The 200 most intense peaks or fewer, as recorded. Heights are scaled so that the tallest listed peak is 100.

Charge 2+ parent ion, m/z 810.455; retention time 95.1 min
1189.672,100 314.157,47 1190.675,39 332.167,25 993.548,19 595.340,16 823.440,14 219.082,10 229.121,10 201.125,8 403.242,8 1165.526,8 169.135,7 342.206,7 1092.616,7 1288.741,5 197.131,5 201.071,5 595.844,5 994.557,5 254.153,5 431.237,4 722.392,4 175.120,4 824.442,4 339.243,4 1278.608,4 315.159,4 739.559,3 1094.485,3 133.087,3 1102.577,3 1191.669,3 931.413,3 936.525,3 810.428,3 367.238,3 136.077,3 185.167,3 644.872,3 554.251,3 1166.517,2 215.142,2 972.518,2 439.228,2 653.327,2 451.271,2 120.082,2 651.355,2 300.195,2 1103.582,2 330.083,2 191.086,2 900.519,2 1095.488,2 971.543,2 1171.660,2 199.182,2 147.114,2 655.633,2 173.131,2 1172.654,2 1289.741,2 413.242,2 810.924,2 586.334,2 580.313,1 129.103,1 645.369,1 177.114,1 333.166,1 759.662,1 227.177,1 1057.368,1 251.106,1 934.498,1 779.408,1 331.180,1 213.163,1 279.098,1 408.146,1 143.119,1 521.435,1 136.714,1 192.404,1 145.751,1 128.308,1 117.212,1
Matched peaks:
- y1, 175.120
- y3, 451.271
- y4, 580.313
- y5, 651.355
- y6, 722.392
- y7, 823.440
- y8, 936.525
- y9, 993.548
- y10, 1092.616
- y11, 1189.672
- y11 2+, 595.340
- y12, 1288.741
- y12 2+, 644.872
- b2, 219.082
- b3, 332.167
- b4, 431.237
- y11-H2O, 1171.660
- y11-H2O 2+, 586.334
- b2-H2O, 201.071
- b3-H2O, 314.157
- a2, 191.086
- a4, 403.242
- internal VP-CO, 169.135
- internal SI-CO, 173.131
- internal IV-CO, 185.167
- internal VP, 197.131
- internal SI, 201.125
- internal IV, 213.163
- internal IT, 215.142
- internal PVG, 254.153
- internal SIV, 300.195
- internal PVGI, 367.238
- immonium Y, 136.077
- b3-H2O M+1, 315.159
- y11 2+ M+1, 595.844
- y12 2+ M+1, 645.369
- y7 M+1, 824.442
- y9 M+1, 994.557
- y11-H2O M+1, 1172.654
- y11 M+1, 1190.675
- y11 M+2, 1191.669
- y12 M+1, 1289.741
Suggested sequence: MSIVPVGITAAEYLR
Match confidence: almost certain
Modified residues: none | Explained intensity: 79% | Bond coverage: 12 of 14 | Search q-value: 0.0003 | Observed mass: 1618.895 Da

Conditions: The protease here was trypsin. Data were collected with HCD fragmentation on Orbitrap Fusion.